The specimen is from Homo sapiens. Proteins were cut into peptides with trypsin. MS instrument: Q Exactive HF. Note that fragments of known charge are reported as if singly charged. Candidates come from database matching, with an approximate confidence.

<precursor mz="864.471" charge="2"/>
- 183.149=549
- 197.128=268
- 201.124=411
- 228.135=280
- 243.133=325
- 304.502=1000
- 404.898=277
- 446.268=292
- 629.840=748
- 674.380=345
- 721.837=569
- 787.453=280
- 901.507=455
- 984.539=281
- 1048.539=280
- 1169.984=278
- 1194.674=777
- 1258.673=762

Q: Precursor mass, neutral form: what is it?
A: The value is 1726.927 Da, the product of (m/z − 1.00728) and 2.

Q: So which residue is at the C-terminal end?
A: Arginine, R.

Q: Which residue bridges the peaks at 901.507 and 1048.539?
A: The step is 147.032; methionine (M) with oxidation has residue mass 147.035 and matches it.

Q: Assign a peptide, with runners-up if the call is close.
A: QVLEPLM(ox)NLEVTVAR
Confidence: very high

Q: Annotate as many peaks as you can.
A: 446.268 -> y4; 674.380 -> y6; 787.453 -> y7; 901.507 -> y8; 1048.539 -> y9; 1258.673 -> y11; 629.840 -> y11(2+); 228.135 -> b2; 984.539 -> y9-CH4SO; 1194.674 -> y11-CH4SO; 201.124 -> internal-VT; 243.133 -> internal-LE

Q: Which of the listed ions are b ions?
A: b2.

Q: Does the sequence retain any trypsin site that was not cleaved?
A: Missed cleavages: none.

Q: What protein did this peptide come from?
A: Ribosome-releasing factor 2, mitochondrial (GFM2, Q969S9), residues 684 to 698.